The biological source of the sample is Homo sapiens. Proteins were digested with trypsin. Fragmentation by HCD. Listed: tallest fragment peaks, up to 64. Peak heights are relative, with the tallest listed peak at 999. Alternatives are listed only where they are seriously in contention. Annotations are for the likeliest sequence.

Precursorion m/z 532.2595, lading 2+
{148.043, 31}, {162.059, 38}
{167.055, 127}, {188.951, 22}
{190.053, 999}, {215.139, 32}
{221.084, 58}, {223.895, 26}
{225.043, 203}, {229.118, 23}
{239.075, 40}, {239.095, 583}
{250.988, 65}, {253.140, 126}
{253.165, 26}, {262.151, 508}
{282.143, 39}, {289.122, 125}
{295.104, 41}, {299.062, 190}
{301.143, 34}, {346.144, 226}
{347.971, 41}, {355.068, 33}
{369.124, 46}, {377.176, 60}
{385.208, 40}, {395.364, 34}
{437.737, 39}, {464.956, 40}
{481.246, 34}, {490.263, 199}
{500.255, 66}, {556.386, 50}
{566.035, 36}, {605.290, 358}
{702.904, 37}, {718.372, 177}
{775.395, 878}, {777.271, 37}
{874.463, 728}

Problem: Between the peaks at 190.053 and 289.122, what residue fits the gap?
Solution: gap=99.069; residue=valine (V); residue mass=99.068

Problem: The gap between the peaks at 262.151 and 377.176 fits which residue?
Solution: Spacing 115.025 -> aspartate (D), residue mass 115.027.

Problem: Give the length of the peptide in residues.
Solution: 9 residues in total.

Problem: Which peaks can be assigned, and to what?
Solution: y2 +SR at 262.151, y3 +D at 377.176, y4 +I at 490.263, y5 +D at 605.290, y6 +L at 718.372, y7 +G at 775.395, y8 +V at 874.463, y8++ at 437.737, b1 +(+42.01)-M(+15.99) at 190.053, b2 +V at 289.122, b3 +G at 346.144, b3-CH4SO at 282.143, a1 at 162.059, int LD at 229.118, int VGLD at 385.208

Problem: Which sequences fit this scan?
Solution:
#1 (+42.01)-M(+15.99)VGLDIDSR 99%

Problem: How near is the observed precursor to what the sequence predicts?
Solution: Theory gives m/z 532.2581; the error is then +2.7 ppm.